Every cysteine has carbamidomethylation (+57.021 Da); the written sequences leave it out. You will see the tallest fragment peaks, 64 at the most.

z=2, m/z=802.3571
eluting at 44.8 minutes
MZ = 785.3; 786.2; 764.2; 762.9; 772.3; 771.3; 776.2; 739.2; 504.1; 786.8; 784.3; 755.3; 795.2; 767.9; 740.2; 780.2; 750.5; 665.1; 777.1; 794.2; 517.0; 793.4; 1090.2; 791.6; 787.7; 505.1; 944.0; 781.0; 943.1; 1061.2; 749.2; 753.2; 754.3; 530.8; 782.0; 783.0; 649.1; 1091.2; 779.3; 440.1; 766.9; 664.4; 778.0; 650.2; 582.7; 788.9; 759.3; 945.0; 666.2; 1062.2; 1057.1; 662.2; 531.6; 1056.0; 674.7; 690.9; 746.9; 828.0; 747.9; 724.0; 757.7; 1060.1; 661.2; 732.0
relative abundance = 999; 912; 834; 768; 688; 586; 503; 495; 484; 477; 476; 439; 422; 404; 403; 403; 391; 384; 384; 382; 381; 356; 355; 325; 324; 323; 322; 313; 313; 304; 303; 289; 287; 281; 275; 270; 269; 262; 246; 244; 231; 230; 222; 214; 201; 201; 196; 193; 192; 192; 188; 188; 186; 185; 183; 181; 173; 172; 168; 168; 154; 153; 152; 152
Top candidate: YIAEALDYCSGEGR
Confidence: 90%
Modifications: only the fixed ones | Elemental formula: C68H102N18O25S | Bonds covered: 4 of 13 | Residues the ladder does not order: Y1-I2, A3-L6, C9-R14
Fragment annotation: b_6 (661.2), y_12^2 (664.4), y_6 (665.1), y_6 isotope (666.2), b_7 (776.2), parent-18^2 (793.4), y_8 (943.1)

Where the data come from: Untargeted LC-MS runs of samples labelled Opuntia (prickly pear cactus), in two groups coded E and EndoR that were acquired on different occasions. Proteins were proteolysed with trypsin. Fragmentation by CID. Expect fragment mass errors of up to 0.5 m/z.